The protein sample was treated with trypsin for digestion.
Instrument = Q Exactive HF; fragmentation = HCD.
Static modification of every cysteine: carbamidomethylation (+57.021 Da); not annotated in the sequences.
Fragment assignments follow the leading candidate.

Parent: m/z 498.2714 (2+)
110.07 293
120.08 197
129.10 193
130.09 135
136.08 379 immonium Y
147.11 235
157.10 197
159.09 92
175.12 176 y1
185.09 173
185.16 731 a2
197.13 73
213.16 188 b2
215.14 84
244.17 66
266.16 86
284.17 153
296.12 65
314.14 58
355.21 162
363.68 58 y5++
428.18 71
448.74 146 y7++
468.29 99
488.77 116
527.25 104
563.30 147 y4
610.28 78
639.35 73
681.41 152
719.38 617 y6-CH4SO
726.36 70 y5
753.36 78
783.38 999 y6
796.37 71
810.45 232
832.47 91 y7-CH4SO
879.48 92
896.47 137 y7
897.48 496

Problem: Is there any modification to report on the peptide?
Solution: Yes, it has oxidation on M5.

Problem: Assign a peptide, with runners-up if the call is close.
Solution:
1. VLGYM(+15.99)QLR [99%]

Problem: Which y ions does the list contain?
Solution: y1, y4, y5, y6 and y7.

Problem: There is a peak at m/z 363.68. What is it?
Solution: m/z 363.68 is assigned as y5++, that is, the last 5 residues (YMQLR), charge 2+.

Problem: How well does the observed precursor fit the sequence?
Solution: The calculated m/z is 498.2708, so the error is +1.3 ppm.